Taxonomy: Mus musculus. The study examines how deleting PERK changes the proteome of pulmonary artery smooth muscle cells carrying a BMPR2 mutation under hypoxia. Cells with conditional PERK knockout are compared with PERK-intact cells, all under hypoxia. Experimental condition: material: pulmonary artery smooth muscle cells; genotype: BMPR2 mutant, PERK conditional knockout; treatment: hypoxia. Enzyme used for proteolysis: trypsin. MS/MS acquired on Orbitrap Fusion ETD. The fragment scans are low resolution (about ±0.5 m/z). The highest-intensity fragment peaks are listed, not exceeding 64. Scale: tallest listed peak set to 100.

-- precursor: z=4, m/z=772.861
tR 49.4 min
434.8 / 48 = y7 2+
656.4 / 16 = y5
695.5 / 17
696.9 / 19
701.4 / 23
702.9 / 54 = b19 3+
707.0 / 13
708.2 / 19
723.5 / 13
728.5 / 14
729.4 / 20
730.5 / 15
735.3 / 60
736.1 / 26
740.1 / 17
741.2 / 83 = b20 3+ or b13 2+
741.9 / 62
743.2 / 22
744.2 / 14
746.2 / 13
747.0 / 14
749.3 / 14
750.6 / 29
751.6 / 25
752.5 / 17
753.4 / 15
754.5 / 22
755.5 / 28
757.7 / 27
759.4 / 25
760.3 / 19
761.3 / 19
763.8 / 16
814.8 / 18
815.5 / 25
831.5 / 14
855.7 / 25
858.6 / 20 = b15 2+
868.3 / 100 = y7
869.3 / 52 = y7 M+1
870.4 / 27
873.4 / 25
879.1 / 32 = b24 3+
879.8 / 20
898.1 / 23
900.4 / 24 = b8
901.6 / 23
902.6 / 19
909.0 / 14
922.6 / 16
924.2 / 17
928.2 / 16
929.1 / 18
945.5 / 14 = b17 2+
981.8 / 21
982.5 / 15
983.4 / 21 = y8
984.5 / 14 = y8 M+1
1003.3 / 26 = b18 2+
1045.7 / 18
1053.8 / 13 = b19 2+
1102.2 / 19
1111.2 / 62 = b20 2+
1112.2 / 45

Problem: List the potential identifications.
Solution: {"GETLRTELPQKEVFSSSDTDPDMAFC[Carbamidomethyl]K": 0.99}

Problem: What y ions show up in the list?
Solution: y5, y7 and y8.

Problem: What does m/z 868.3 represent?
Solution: The peak at m/z 868.3 belongs to y7, i.e. the last 7 residues (PDMAFCK), charge 1+.

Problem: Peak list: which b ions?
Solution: b8, b15, b17, b18, b19, b20 and b24.

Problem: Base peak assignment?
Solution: At m/z 868.3 the ion is y7, which denotes the last 7 residues (PDMAFCK), charge 1+.